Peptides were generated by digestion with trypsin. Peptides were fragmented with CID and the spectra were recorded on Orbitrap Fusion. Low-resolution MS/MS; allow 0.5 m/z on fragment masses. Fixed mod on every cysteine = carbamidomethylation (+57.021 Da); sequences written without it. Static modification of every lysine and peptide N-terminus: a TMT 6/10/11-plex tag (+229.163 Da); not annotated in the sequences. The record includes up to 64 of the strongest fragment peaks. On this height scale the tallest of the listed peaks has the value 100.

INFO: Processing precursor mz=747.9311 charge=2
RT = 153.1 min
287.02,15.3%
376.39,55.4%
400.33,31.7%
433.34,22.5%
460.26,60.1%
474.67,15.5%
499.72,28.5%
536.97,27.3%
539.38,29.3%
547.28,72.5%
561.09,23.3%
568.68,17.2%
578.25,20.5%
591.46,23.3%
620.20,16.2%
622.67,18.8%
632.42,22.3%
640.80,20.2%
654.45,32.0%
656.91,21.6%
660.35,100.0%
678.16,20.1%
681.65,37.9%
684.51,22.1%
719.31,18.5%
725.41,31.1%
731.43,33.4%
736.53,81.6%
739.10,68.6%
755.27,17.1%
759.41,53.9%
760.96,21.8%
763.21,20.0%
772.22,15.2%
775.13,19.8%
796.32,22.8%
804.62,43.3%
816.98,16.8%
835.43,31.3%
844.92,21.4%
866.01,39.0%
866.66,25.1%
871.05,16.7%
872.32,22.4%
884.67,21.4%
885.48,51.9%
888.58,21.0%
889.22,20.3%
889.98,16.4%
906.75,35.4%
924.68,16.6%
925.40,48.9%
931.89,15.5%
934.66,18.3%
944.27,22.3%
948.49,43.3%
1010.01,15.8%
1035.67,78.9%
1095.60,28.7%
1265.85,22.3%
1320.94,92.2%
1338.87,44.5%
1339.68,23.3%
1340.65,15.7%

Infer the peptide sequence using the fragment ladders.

The precursor ion (m/z 747.9311, charge 2+) has a neutral mass of 1493.848 Da.

y series | from C-terminus | start H2O + H+ (19.018):
y? 460.26: +441.24 = a gap, left open
y? 736.53: +276.27 = perhaps E + F, or E + M(+15.99), or L/I + Y (order unknown)
y? 835.43: +98.90 = V
y? 948.49: +113.06 = L/I
y? 1095.60: +147.11 = F
Spacing between the final y ion and MH+: 399.25 = perhaps A + V, or G + L/I, after taking off the terminal +229.16 (order unknown)

Start at 1.007 (a proton) and follow the b series from the N-terminus:
b1 287.02: +286.01 = G with the terminal +229.16
b2 400.33: +113.31 = L/I
b3 547.28: +146.95 = F
b4 660.35: +113.07 = L/I
b5 759.41: +99.06 = V
b6 906.75: +147.34 = F
b7 1035.67: +128.92 = E
b? 1320.94: +285.27 = perhaps E + R, or V + W (order unknown)
Subtracting water and the last b ion from MH+: 155.90 = R

From these steps alone: GLFLVFE<gap 285.27>R. Any L could be I.

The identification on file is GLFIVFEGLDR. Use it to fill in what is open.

285.27 Da is GLD, whose residues add up to 285.132.
The peptide's calculated mass is 1493.845 Da.

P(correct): 0.99
Peak annotations: 287.02 b1 | 400.33 b2 | 460.26 y4 | 474.67 y8++ | 547.28 b3 | 632.42 a4 | 660.35 b4 | 719.31 y6-NH3 | 736.53 y6 | 739.10 precursor-H2O++ | 759.41 b5 | 835.43 y7 | 888.58 b6-H2O | 906.75 b6 | 948.49 y8 | 1035.67 b7 | 1095.60 y9 | 1320.94 b10